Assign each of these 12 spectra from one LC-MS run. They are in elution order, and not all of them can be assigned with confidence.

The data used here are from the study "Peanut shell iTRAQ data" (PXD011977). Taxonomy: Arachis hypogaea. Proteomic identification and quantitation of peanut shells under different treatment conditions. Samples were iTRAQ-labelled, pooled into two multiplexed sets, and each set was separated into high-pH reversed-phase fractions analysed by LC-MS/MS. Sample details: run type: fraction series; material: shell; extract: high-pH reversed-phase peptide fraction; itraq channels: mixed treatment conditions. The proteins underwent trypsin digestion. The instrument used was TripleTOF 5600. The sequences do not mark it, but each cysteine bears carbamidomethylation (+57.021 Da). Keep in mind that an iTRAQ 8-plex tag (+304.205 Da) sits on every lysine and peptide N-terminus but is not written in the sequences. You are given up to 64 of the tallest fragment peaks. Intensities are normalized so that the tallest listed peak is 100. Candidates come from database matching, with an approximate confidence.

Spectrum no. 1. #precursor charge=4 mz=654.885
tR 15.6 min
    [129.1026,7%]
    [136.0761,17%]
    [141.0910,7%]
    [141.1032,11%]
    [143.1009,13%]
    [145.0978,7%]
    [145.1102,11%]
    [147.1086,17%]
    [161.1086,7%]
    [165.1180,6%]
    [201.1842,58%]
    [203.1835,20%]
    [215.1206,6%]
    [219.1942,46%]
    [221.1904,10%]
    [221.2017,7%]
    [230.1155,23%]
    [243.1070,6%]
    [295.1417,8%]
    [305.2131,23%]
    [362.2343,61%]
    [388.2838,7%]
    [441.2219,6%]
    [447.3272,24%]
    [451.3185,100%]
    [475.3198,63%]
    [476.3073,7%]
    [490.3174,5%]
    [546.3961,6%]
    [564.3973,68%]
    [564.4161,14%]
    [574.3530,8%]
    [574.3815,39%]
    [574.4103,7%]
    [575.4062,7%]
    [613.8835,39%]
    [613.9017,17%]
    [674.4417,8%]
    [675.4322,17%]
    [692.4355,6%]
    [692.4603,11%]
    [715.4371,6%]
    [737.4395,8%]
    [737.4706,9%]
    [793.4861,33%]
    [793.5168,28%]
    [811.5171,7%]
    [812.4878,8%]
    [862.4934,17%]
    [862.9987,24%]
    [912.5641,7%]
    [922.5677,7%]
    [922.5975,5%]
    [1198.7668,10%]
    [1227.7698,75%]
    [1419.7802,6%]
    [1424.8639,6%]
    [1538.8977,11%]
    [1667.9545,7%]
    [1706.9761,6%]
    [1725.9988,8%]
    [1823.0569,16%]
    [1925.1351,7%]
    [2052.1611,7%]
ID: GIVYGKPTNQGVTQLK selected as M+1
Confidence: low
Alternatives: GIVYGKPTN(deam)QGVTQLK, very low; GIVYGKPTNQ(deam)GVTQLK, very low
Fragment annotation, taking the likeliest candidate:
m/z 451.3185: y1
m/z 564.3973: y2
m/z 475.3198: b2
m/z 362.2343: b1
m/z 613.8835: b6++
m/z 574.3815: b3
m/z 793.5168: y4
m/z 862.9987: b11++ M+1
m/z 447.3272: a2
m/z 305.2131: whole tag
m/z 675.4322: y3-NH3
m/z 862.4934: b11++
m/z 136.0761: immonium Y
m/z 1823.0569: b12
m/z 1538.8977: b9
m/z 692.4603: y3
m/z 737.4395: b4
m/z 2052.1611: b14
m/z 243.1070: int(NQ)
m/z 1706.9761: b11-NH3
m/z 546.3961: a3
m/z 1424.8639: b8

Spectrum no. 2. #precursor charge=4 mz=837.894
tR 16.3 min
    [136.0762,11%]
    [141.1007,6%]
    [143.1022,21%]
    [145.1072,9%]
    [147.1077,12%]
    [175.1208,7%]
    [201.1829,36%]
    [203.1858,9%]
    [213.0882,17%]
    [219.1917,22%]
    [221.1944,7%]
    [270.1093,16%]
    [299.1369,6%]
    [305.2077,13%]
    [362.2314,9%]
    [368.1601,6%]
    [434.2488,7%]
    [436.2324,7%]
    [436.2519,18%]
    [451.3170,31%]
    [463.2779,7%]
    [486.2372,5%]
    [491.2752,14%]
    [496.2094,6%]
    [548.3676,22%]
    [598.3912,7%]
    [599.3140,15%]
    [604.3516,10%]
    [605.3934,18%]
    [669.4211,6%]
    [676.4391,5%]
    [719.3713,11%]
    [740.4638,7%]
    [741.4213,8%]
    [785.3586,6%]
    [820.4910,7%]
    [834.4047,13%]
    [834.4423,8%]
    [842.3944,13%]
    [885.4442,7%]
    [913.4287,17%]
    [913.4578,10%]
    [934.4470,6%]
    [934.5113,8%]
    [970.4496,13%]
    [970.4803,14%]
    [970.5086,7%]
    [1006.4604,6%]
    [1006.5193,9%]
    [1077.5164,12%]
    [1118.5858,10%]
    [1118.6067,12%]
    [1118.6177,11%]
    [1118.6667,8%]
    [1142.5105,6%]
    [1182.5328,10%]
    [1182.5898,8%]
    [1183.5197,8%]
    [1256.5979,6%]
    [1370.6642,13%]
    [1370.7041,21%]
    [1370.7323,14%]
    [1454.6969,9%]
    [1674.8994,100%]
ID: MYQ(deam)GGAGPDVGGAGAGDDDYAPSGGSGAGPK
Confidence: fairly high
Alternatives: none found
Calculated mass: 3347.5462 Da
Bonds covered: 13 of 30
Protein match: Heat shock cognate 70 kDa protein (Ahy_A06g027863, A0A445CQ19)
Fragment annotation:
m/z 451.3170: y1
m/z 548.3676: y2
m/z 605.3934: y3
m/z 436.2519: b1
m/z 913.4287: b6
m/z 270.1093: int(GPD)
m/z 599.3140: b2
m/z 970.4496: b7
m/z 842.3944: b5
m/z 1118.6067: y10
m/z 136.0762: immonium Y
m/z 1182.5328: b9
m/z 934.5113: y8
m/z 820.4910: y6
m/z 885.4442: a6
m/z 676.4391: y4

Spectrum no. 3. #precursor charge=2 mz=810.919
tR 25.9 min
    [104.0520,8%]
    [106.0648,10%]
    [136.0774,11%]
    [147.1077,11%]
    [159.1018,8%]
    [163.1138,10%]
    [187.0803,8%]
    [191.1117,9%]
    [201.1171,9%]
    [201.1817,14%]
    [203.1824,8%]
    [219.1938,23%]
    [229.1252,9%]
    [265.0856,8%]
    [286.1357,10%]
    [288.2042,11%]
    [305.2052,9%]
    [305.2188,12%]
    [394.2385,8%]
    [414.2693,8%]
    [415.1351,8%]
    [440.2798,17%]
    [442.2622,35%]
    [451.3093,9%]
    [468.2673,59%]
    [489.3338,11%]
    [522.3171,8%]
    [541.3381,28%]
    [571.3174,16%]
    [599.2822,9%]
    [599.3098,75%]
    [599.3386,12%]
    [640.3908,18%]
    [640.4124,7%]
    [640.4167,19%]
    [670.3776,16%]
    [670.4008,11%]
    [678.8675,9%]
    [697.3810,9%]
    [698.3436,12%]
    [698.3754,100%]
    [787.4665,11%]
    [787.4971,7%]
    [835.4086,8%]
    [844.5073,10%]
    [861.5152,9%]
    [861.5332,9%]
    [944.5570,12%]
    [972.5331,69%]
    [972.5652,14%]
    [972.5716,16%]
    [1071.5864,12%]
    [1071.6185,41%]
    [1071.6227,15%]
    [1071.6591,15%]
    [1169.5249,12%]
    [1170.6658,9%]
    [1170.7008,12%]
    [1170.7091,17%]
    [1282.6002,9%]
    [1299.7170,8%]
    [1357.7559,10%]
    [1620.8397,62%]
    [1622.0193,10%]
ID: HVVFGQVVEGMD
Confidence: fairly high
Alternatives: none found
Calculated mass: 1619.8284 Da
Bonds covered: 9 of 11
Fragment annotation:
m/z 1620.8397: p
m/z 541.3381: b2
m/z 670.3776: b10-NH3++
m/z 1071.6227: b7
m/z 972.5652: b6
m/z 1170.7008: b8
m/z 944.5570: a6
m/z 787.4665: b4
m/z 844.5073: b5
m/z 1299.7170: b9
m/z 414.2693: a1
m/z 104.0520: immonium M
m/z 265.0856: y2
m/z 640.4124: b3

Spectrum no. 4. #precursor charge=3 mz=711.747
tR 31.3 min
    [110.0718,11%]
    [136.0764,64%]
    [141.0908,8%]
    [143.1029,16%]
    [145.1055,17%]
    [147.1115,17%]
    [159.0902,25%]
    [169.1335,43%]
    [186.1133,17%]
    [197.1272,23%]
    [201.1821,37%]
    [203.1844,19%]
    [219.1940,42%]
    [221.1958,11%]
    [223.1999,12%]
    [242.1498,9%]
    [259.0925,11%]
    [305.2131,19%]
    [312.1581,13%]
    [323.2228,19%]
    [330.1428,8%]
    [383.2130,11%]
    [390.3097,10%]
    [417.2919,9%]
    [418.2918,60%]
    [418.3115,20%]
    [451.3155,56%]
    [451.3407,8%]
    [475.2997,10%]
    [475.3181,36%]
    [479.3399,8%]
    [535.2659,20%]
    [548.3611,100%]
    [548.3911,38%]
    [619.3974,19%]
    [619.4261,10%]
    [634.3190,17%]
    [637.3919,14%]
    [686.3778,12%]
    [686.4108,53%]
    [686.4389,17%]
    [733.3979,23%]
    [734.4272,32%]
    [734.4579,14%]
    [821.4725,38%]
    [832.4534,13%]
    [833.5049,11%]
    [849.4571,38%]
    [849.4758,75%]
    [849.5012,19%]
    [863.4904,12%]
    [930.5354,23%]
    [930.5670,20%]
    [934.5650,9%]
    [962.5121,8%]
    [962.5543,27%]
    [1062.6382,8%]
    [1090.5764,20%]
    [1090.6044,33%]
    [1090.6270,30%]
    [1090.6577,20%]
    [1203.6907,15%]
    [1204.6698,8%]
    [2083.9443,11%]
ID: LGPNYLQIPVN(deam)APK
Confidence: medium
Alternatives: LGPNYLQLPVN(deam)APK, very low
These differ only by I and L, which have the same mass.
Fragment annotation, taking the likeliest candidate:
m/z 548.3611: y2
m/z 849.4758: b5
m/z 136.0764: immonium Y
m/z 418.2918: b1
m/z 451.3155: y1
m/z 686.4108: b4
m/z 169.1335: int(PV-CO)
m/z 821.4725: y12-NH3++
m/z 475.3181: b2
m/z 734.4272: y4
m/z 1090.6270: b7
m/z 962.5543: b6
m/z 197.1272: int(PV)
m/z 930.5670: y6
m/z 305.2131: whole tag
m/z 619.3974: y3
m/z 1203.6907: b8
m/z 832.4534: b5-NH3
m/z 833.5049: y5
m/z 934.5650: a6
m/z 242.1498: int(LQ)

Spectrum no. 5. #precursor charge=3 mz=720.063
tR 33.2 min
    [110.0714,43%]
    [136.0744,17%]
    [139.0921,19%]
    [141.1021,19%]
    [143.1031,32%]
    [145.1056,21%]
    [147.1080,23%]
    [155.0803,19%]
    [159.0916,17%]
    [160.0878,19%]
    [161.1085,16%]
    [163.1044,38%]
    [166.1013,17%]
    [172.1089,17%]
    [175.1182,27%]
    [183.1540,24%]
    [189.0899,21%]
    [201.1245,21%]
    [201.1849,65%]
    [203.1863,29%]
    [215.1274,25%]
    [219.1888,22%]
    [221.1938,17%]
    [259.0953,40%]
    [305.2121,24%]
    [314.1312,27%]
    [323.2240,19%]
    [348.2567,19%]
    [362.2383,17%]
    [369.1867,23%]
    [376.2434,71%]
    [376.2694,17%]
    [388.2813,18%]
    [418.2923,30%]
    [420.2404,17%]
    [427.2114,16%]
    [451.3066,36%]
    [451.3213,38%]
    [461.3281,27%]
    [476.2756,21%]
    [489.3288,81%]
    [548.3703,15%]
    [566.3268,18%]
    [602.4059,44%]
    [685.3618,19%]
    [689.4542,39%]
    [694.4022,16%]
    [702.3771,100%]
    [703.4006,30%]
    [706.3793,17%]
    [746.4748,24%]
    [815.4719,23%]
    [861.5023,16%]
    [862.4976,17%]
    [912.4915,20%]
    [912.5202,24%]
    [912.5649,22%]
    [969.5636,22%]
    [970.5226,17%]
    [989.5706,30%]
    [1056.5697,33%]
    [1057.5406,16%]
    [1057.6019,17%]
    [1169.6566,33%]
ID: ALLSGN(deam)QISGPIPESLTR
Confidence: high
Alternatives: none found
Calculated mass: 2157.1948 Da
Bonds covered: 13 of 17
Fragment annotation:
m/z 702.3771: y6
m/z 489.3288: b2
m/z 376.2434: b1
m/z 602.4059: b3
m/z 689.4542: b4
m/z 1169.6566: y11
m/z 1056.5697: y10
m/z 989.5706: b7
m/z 175.1182: y1
m/z 746.4748: b5
m/z 305.2121: whole tag
m/z 912.5202: y8
m/z 815.4719: y7
m/z 476.2756: y4
m/z 348.2567: a1
m/z 685.3618: y6-NH3
m/z 861.5023: b6

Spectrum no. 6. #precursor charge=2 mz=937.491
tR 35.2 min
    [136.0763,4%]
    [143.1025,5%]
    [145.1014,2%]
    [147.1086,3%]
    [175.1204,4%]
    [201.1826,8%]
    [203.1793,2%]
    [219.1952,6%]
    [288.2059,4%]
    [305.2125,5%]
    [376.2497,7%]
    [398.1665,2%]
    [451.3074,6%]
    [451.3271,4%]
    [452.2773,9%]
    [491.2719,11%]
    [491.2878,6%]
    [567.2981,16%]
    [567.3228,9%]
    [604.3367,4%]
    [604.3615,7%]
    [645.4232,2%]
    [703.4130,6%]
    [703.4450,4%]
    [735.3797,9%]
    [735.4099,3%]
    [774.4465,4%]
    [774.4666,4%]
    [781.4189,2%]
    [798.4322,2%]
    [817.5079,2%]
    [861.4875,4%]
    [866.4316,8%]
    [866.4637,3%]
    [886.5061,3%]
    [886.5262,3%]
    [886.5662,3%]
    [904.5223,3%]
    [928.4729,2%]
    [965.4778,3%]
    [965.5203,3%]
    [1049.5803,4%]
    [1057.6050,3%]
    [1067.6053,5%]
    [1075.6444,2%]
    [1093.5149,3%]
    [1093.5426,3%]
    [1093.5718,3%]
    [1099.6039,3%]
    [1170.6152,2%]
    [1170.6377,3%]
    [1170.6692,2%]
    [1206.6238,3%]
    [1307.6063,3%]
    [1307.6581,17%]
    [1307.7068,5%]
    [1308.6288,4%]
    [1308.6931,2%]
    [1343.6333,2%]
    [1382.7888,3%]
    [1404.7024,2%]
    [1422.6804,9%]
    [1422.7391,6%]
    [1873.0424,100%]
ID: FN(deam)TIGVSDAISMGTR
Confidence: medium
Alternatives: none found
Fragment annotation:
m/z 1307.6581: y13
m/z 567.2981: b2
m/z 735.3797: y7
m/z 1422.6804: y14
m/z 452.2773: b1
m/z 305.2125: whole tag
m/z 175.1204: y1
m/z 1093.5426: y11
m/z 1206.6238: y12
m/z 928.4729: p-H2O++
m/z 1404.7024: y14-H2O

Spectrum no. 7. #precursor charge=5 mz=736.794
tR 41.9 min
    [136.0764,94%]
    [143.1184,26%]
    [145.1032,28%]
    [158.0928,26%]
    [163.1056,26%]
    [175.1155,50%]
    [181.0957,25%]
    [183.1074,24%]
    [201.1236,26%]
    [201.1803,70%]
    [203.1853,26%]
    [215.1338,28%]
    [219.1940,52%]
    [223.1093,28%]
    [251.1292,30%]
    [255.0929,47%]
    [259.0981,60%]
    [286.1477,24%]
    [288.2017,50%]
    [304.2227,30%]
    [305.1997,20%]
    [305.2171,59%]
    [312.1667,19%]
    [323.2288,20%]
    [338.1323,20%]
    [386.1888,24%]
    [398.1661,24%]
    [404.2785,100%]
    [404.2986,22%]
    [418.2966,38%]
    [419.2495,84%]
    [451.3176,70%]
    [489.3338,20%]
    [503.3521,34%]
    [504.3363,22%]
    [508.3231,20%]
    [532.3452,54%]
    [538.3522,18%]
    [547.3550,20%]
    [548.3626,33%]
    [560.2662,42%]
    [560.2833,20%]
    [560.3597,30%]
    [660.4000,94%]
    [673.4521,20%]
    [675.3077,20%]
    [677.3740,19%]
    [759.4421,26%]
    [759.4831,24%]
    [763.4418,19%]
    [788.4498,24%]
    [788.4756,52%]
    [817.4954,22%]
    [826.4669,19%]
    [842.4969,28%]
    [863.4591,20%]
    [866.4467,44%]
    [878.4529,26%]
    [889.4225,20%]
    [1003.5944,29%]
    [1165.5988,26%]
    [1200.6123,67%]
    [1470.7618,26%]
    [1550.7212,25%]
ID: VVGIDLGTTNSAVAAMEGGKPTIITN(deam)AEGQR
Confidence: fairly high
Alternatives: none found
Calculated mass: 3678.9712 Da
Bonds covered: 10 of 30
Fragment annotation:
m/z 404.2785: b1
m/z 1200.6123: y11
m/z 788.4756: b5
m/z 175.1155: y1
m/z 503.3521: b2
m/z 560.3597: b3
m/z 158.0928: y1-NH3
m/z 286.1477: y2-NH3
m/z 889.4225: y8
m/z 560.2833: y5
m/z 675.3077: y6
m/z 673.4521: b4

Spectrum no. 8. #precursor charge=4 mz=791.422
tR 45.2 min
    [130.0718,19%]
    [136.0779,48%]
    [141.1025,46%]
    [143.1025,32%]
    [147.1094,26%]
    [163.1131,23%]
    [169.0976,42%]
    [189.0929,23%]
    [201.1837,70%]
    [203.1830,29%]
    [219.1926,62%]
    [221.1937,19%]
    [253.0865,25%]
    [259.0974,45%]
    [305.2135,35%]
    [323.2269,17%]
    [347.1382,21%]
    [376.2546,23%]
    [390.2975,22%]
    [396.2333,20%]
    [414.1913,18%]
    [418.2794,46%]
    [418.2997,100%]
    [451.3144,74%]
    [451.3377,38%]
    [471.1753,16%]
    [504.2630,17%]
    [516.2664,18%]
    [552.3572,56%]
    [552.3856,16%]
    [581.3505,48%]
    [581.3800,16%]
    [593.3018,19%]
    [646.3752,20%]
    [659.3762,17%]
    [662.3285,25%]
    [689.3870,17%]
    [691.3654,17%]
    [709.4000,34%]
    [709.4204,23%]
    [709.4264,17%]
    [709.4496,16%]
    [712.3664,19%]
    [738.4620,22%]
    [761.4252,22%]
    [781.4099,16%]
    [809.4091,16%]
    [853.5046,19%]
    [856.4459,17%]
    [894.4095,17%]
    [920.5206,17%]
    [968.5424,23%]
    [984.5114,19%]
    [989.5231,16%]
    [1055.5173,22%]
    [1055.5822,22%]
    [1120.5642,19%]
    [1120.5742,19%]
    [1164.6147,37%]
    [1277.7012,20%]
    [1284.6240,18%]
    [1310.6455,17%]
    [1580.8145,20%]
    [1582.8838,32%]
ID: LYQM(ox)QAN(deam)GTLLFPAINVNDSVTK
Confidence: medium
Alternatives: LYQM(ox)QANGTLLFPAINVNDSVTK selected as M+1, very low; LYQM(ox)QANGTLLFPAIN(deam)VNDSVTK, very low
Fragment annotation, taking the likeliest candidate:
m/z 418.2997: b1
m/z 451.3144: y1
m/z 552.3572: y2
m/z 136.0779: immonium Y
m/z 581.3505: b2
m/z 709.4204: b3
m/z 968.5424: y15++
m/z 390.2975: a1
m/z 738.4620: y4
m/z 347.1382: int(M(ox)QA)
m/z 853.5046: y5
m/z 984.5114: b5
m/z 856.4459: b4
m/z 1310.6455: b9-H2O

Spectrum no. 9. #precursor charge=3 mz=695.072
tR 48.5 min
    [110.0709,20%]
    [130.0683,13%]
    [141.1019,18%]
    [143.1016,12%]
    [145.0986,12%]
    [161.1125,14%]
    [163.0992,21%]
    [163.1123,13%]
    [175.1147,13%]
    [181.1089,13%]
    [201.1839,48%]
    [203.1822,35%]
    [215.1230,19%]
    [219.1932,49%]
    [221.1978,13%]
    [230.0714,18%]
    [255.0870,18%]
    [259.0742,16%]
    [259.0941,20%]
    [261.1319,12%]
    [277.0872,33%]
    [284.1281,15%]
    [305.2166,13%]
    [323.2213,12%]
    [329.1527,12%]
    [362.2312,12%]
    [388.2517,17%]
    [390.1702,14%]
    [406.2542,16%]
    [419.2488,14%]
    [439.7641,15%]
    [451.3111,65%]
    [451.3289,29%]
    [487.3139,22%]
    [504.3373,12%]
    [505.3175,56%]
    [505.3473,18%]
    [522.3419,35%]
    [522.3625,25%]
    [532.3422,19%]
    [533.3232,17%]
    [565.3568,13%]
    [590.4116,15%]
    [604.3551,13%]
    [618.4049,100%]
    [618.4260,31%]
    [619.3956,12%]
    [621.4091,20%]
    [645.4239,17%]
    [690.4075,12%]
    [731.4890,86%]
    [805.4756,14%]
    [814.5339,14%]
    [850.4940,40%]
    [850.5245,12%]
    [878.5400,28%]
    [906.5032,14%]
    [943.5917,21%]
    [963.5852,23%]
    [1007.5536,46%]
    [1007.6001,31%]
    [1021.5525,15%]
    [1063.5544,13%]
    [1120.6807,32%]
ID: TVLIM(ox)ELIN(deam)NVAK
Confidence: low
Alternatives: TVLIM(ox)ELINN(deam)VAK, very low
These differ only in where the modification sits.
Fragment annotation, taking the likeliest candidate:
m/z 618.4049: b3
m/z 731.4890: b4
m/z 451.3111: y1
m/z 850.4940: y5
m/z 1120.6807: b7
m/z 878.5400: b5
m/z 522.3625: y2
m/z 963.5852: y6
m/z 487.3139: b2-H2O
m/z 406.2542: b1
m/z 590.4116: a3
m/z 390.1702: int(IM(ox)E)
m/z 814.5339: b5-CH4SO

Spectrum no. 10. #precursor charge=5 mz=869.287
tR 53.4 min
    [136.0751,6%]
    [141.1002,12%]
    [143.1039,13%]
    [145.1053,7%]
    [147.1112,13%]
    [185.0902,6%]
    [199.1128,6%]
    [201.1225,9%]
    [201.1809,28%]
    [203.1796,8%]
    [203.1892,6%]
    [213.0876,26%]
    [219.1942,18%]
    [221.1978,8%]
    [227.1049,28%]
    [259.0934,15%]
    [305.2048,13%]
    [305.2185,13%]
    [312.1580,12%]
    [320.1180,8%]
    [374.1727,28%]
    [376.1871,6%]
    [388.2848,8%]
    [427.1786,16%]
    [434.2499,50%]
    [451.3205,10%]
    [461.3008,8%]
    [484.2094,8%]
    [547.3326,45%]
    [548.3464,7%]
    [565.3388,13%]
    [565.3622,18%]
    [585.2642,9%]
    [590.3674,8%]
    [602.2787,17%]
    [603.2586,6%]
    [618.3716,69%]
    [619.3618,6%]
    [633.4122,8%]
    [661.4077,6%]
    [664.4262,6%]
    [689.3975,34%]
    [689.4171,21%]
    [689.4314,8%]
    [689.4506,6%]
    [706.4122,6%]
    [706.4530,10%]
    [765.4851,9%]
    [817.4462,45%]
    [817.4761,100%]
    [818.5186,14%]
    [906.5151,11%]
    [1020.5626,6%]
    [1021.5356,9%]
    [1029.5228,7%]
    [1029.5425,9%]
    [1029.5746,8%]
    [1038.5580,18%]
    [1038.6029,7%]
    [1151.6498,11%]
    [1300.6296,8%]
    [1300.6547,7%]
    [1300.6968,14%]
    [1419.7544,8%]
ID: ELAAQPDVDGFLVGGASLKPEFIDIIN(deam)SATVKN
Confidence: fairly high
Alternatives: none found
Calculated mass: 4341.3876 Da
Bonds covered: 12 of 32
Protein match: Triosephosphate isomerase (Ahy_B08g094191, A0A444Y8D3)
Fragment annotation:
m/z 817.4761: b5
m/z 618.3716: b3
m/z 434.2499: b1
m/z 547.3326: b2
m/z 213.0876: int(PD)
m/z 689.4171: b4
m/z 565.3622: y2
m/z 1038.5580: y7
m/z 602.2787: int(PEFID)
m/z 427.1786: int(PDVD)
m/z 818.5186: y5-H2O
m/z 1151.6498: y8
m/z 906.5151: y6-NH3
m/z 201.1225: int(SL)
m/z 1021.5356: y7-NH3
m/z 1029.5425: b7
m/z 765.4851: y4
m/z 590.3674: a3
m/z 1300.6547: b10
m/z 376.1871: int(FID)
m/z 664.4262: y3
m/z 185.0902: int(PD-CO)
m/z 1020.5626: y7-H2O

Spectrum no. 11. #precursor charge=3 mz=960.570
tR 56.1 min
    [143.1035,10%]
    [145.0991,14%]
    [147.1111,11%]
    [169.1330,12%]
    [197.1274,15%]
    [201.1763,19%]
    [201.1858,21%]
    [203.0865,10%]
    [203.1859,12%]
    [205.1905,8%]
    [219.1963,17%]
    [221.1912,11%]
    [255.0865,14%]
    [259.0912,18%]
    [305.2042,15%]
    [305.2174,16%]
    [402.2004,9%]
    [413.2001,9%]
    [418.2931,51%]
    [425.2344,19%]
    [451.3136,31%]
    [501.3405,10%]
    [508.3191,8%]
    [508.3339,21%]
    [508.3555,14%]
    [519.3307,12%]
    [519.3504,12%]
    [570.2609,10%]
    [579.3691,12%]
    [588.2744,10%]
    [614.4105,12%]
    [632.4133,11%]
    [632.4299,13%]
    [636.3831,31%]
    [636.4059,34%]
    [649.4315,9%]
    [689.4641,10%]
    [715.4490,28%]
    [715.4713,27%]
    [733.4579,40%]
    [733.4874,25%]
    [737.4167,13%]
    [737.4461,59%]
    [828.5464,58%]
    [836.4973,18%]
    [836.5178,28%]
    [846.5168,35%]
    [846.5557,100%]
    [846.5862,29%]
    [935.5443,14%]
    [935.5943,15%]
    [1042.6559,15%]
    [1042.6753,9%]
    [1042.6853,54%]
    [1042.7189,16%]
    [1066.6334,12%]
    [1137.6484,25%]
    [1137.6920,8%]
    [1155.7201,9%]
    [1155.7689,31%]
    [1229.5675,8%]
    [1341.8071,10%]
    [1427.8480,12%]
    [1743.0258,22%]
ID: ITLTLPVINASSNIAMVVTGAGK selected as M+1
Confidence: low
Alternatives: ITLTLPVINASSN(deam)IAMVVTGAGK, very low; ITLTLPVIN(deam)ASSNIAMVVTGAGK, very low
A deamidated peptide is hard to tell from a heavier isotope of the unmodified one.
Fragment annotation, taking the likeliest candidate:
m/z 846.5557: b5
m/z 737.4461: y5
m/z 828.5464: b5-H2O
m/z 1042.6853: b7
m/z 418.2931: b1
m/z 636.4059: y4
m/z 451.3136: y1
m/z 1155.7689: b8
m/z 836.5178: y6
m/z 715.4713: b4-H2O
m/z 1137.6484: y9
m/z 733.4874: b4
m/z 508.3339: y2
m/z 935.5943: y7
m/z 197.1274: int(PV)
m/z 632.4299: b3
m/z 614.4105: b3-H2O
m/z 579.3691: y3
m/z 519.3504: b2
m/z 1066.6334: y8
m/z 169.1330: int(PV-CO)
m/z 203.0865: int(AM)
m/z 501.3405: b2-H2O
m/z 402.2004: int(SSNI)

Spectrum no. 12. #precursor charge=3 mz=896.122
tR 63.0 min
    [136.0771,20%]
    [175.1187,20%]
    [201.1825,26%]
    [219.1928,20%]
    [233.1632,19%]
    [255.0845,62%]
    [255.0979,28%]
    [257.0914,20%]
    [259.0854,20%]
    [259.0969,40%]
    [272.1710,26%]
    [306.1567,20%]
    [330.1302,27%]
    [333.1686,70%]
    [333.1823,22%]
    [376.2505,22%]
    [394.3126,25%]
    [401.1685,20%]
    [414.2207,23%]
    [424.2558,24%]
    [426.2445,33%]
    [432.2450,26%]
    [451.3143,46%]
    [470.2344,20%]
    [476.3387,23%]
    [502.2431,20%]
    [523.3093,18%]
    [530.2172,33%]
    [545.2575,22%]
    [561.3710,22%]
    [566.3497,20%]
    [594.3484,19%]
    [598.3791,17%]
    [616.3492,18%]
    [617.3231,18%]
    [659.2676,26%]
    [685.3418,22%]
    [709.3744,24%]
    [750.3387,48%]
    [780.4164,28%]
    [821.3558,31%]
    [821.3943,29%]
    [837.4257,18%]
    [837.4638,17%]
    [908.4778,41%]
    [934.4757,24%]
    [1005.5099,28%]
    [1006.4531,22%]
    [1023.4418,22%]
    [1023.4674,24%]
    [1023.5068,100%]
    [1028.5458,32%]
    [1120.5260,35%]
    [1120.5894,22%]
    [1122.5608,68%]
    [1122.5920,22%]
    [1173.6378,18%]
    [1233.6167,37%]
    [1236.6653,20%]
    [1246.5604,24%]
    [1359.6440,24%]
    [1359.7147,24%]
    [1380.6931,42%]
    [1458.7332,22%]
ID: AFADAGADVLFIDALASVEEMRA
Confidence: high
Alternatives: none found
Calculated mass: 2685.3627 Da
Bonds covered: 11 of 22
Protein match: Uncharacterized protein (Ahy_A04g017068, A0A445D9V5)
Fragment annotation:
m/z 1023.5068: b8
m/z 1122.5608: b9
m/z 908.4778: b7
m/z 821.3943: y7
m/z 1005.5099: y9
m/z 780.4164: b5
m/z 709.3744: b4
m/z 376.2505: b1
m/z 566.3497: a3
m/z 594.3484: b3
m/z 523.3093: b2
m/z 837.4257: b6